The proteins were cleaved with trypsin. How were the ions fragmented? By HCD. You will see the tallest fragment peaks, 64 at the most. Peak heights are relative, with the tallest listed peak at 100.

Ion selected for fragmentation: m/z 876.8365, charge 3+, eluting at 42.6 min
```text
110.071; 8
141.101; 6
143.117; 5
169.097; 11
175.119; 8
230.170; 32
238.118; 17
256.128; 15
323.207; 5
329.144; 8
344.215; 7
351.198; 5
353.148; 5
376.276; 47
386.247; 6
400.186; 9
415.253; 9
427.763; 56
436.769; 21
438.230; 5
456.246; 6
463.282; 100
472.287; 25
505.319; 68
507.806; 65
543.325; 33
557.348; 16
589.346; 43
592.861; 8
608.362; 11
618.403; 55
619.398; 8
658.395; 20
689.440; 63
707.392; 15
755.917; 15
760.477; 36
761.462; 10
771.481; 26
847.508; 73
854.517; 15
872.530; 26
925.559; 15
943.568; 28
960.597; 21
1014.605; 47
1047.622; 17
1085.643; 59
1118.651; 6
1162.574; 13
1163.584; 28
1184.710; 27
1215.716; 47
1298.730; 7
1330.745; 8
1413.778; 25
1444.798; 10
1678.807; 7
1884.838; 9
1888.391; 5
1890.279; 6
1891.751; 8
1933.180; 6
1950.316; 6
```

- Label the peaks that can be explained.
  141.101 = internal PA-CO | 169.097 = internal PA | 230.170 = cleaved tag | 238.118 = internal PAS-H2O | 256.128 = internal PAS | 329.144 = internal VND | 376.276 = y_1 | 400.186 = internal AVND | 415.253 = y_6-H2O^2 | 456.246 = internal PASLS | 472.287 = y_7-NH3^2 | 505.319 = y_2 | 557.348 = b_3 | 608.362 = y_10^2 | 618.403 = y_3 | 658.395 = b_4 | 689.440 = y_4 | 760.477 = y_5 | 771.481 = b_5 | 847.508 = y_6 | 854.517 = b_6-H2O | 872.530 = b_6 | 925.559 = b_7-H2O | 943.568 = b_7 | 960.597 = y_7 | 1014.605 = b_8 | 1047.622 = y_8 | 1085.643 = b_9 | 1184.710 = b_10 | 1215.716 = y_10 | 1330.745 = y_11 | 1413.778 = b_12 | 1444.798 = y_12

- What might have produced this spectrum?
  [+229.1629]-IVDTLTAAAVNDPASLSAAIEK[+229.1629]
Estimated confidence: secure, 99%

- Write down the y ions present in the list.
  y1, y2, y3, y4, y5, y6, y7, y8, y10, y11 and y12.